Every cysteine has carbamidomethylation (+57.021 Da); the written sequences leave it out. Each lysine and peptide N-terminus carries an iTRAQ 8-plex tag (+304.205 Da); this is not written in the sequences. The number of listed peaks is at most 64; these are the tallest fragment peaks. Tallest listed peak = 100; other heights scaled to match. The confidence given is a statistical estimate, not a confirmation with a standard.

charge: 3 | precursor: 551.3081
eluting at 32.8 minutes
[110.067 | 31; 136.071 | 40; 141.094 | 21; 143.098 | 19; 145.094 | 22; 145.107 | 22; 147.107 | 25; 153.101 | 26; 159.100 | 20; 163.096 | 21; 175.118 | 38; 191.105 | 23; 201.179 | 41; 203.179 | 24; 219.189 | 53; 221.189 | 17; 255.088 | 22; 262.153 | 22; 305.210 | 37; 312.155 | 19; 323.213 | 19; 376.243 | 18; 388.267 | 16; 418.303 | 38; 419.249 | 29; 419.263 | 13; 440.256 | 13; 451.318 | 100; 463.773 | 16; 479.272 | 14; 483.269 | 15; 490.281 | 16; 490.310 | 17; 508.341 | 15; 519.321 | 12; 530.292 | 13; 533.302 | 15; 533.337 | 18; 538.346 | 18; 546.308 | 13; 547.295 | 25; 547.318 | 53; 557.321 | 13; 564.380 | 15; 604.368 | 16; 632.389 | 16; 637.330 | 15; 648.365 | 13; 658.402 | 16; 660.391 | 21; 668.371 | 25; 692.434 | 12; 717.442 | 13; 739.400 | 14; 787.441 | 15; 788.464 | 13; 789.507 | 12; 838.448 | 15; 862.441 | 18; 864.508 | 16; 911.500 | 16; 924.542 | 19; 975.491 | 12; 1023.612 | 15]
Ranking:
* NAGIQNLYDAIR - probable, 90%
Modified residues: only the fixed ones
Theoretical neutral mass: 1650.8996 Da
Intensity explained: 18%
Bonds covered: 6 of 11
Peak assignments: 175.118: y1, 305.210: cleaved tag, 419.249: b1, 519.321: a3, 530.292: b3-NH3, 547.318: b3, 637.330: y5, 660.391: b4, 788.464: b5, 975.491: y8-NH3

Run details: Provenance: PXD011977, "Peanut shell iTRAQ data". Sample: Arachis hypogaea. Conditions of this sample: run type: fraction series; material: shell; extract: high-pH reversed-phase peptide fraction; itraq channels: mixed treatment conditions. The digesting enzyme was trypsin. For these measurements the instrument was TripleTOF 5600.